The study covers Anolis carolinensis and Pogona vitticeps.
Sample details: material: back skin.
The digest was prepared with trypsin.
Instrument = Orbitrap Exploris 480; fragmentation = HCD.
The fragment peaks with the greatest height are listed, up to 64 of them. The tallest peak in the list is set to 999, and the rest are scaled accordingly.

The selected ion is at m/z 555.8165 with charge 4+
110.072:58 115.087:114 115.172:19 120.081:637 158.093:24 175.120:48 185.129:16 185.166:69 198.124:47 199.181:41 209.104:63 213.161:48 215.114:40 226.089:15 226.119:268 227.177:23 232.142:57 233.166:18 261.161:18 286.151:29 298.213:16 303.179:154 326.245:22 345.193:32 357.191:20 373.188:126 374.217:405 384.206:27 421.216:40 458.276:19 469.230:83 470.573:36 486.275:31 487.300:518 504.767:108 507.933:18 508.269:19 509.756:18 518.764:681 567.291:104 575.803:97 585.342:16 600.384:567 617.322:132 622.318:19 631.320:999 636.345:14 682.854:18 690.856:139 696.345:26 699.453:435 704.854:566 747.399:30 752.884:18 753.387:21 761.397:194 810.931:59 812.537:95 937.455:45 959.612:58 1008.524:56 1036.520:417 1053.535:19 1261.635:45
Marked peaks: 175.12 is y1, 232.14 is y2, 303.18 is y3, 374.22 is y4, 487.30 is y5, 600.38 is y6, 699.45 is y7, 812.54 is y8, 959.61 is y9, 209.10 is b2, 937.46 is b9, 469.23 is b9++, 1036.52 is b10, 518.76 is b10++, 567.29 is b11++, 1261.64 is b12, 631.32 is b12++, 421.22 is b12+++, 704.85 is b13++, 761.40 is b14++, 507.93 is b14+++, 810.93 is b15++, 158.09 is y1-NH3, 215.11 is y2-NH3, 286.15 is y3-NH3, 357.19 is y4-NH3, 509.76 is b10-H2O++, 622.32 is b12-H2O++, 696.35 is b13-NH3++, 752.88 is b14-NH3++, 1008.52 is a10, 185.13 is int(LA), 185.17 is int(LV-CO), 198.12 is int(PQ-CO), 199.18 is int(LL-CO), 213.16 is int(LV), 226.12 is int(PQ), 227.18 is int(LL), 233.17 is int(FL-CO), 261.16 is int(FL), 298.21 is int(LLA), 326.25 is int(LVL), 373.19 is int(PQF), 486.28 is int(PQFL), 585.34 is int(PQFLV), 110.07 is H immonium, 120.08 is F immonium, 508.27 is b14+++ isotope, 753.39 is b14-NH3++ isotope
Peptide: HAGSRIEEGVPQFLVLLAAGR
Conf.: 0.99
Competing matches: nothing close
Calculated mass: 2219.2175 Da
Mass error: +8.7 ppm
Share of listed intensity explained: 90%
Cleavages seen: 13 of 20
Source protein: Collagen alpha-3(VI) chain isoform X2 (COL6A3, A0A6J0UD58)
Measured neutral mass: 2219.237 Da
Order taken from the database: H1-A2, G3-G9